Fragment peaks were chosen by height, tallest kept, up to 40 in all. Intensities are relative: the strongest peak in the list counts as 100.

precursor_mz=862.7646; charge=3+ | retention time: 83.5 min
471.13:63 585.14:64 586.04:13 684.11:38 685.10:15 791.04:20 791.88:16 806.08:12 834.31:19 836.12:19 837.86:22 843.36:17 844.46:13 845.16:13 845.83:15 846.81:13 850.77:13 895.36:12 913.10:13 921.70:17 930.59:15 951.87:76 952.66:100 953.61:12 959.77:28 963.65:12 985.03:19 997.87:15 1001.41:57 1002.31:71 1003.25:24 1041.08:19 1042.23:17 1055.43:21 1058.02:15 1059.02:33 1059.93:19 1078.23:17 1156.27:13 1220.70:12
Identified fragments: 471.13 -> y4 | 585.14 -> y5 +N | 684.11 -> y6 +V | 843.36 -> b8 | 895.36 -> b17^2+ | 951.87 -> b18^2+ +L | 1001.41 -> b19^2+ +V | 1220.70 -> b23^2+ | 985.03 -> y18-18^2+ | 586.04 -> y5 M+1 | 685.10 -> y6 M+1
Leading candidate: LGNALMQDPSMSGMLENLVNPVQK - 0.60 or something else - 0.40
Precursor neutral mass: 2585.272 Da

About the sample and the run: Peptides were generated by digestion with trypsin. For these spectra the fragmentation method was CID. MS2 resolution: low (0.5 m/z tolerance).